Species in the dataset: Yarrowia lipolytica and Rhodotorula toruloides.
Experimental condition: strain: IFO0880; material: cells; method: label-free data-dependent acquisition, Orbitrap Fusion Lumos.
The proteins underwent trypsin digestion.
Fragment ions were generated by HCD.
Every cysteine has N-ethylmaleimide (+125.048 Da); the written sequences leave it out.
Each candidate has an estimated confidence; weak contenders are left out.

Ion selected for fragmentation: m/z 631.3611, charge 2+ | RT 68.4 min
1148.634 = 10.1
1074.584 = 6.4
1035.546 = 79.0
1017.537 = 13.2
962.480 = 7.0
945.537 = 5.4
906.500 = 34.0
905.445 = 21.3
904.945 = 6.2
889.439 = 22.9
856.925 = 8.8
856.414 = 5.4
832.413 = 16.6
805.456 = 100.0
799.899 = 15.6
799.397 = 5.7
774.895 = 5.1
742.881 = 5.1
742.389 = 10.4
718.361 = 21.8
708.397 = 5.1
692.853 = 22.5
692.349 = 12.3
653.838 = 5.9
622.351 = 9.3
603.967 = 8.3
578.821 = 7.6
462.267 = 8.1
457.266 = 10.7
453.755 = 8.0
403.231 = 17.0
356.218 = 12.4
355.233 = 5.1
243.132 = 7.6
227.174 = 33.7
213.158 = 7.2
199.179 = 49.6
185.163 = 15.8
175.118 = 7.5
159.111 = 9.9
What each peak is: y_1 at 175.118; y_4 at 462.267; y_6 at 708.397; y_7 at 805.456; y_7++ at 403.231; y_8 at 906.500; y_8++ at 453.755; y_9 at 1035.546; y_10 at 1148.634; b_2 at 227.174; b_3 at 356.218; b_4 at 457.266; y_9-H2O at 1017.537; a_2 at 199.179; prec-H2O++ at 622.351; internal LE at 243.132
Likeliest peptide: ILETPFVSSIR (secure, 99%)
Precursor mass error: -0.1 ppm; Cleavages seen: 7 of 10; Order taken from the database: F6-V7, S8-I10